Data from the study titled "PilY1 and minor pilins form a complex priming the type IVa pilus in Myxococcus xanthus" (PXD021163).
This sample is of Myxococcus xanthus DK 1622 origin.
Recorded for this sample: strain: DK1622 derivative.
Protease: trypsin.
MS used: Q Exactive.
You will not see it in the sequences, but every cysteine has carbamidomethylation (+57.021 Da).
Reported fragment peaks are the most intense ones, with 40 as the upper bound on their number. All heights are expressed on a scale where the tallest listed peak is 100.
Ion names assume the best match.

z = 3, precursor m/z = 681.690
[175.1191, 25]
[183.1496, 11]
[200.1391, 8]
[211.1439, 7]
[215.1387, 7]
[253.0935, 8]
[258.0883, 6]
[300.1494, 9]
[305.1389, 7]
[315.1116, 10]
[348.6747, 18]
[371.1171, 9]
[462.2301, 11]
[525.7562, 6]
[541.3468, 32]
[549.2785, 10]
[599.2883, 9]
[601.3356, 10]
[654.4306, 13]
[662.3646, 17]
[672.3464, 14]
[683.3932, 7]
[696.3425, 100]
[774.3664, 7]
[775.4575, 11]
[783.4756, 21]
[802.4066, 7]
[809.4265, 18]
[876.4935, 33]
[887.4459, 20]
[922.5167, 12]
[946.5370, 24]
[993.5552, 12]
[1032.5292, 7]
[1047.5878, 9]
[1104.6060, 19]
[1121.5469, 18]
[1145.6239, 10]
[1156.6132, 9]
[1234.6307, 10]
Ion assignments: y1+ at 175.1191; internal LP-CO at 183.1496; internal LP at 211.1439; y5++ at 300.1494; y6++ at 348.6747; y4+ at 462.2301; b9++ at 525.7562; y5+ at 599.2883; y6+ at 696.3425; b7+ at 774.3664; y7+ at 809.4265; b8+ at 887.4459; y8+ at 922.5167; y9+ at 993.5552; b10+ at 1121.5469; y10+ at 1156.6132; b11+ at 1234.6307
Suggested sequence: KQEVDSSIYALLPHGTER [99%]
Modified residues: none; Calculated monoisotopic mass: 2042.0433 Da; Intensity explained: 50%; Bond coverage: 9 of 17; Protein match: enoyl-CoA hydratase (fadJ, Q1D1F2); Position in protein: 631-648; Residues whose order the peaks leave open: K1-S7, G15-E17